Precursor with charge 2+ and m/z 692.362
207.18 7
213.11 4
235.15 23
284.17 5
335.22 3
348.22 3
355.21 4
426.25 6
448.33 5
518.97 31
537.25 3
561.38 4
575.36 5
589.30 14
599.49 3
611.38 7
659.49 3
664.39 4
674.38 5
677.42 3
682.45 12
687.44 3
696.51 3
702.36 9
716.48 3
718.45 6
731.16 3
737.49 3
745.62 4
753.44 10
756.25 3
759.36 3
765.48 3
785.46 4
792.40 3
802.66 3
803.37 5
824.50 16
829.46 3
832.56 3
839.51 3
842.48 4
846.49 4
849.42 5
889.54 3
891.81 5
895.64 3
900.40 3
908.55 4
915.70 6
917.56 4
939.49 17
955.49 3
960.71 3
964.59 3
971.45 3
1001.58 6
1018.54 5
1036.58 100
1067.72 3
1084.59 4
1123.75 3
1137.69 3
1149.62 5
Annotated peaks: 335.22 y3 | 448.33 y4 | 611.38 y5 | 682.45 y6 | 753.44 y7 | 824.50 y8 | 939.49 y9 | 1036.58 y10 | 518.97 y10++ | 1149.62 y11 | 575.36 y11++ | 235.15 b2 | 348.22 b3 | 702.36 b7 | 664.39 y6-H2O | 1018.54 y10-H2O | 207.18 a2 | 674.38 a7
Sequences that fit:
- YAIPDAAAYITSK (confidence 0.99)
Modifications: none
Formula: C64H98N14O20
Calculated monoisotopic mass: 1382.7082 Da
Intensity explained: 60%

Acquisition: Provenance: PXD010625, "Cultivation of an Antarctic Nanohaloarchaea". Protease: trypsin. For these measurements the instrument was Orbitrap Fusion Lumos. Fragment masses are of low resolution, good to about 0.5 m/z.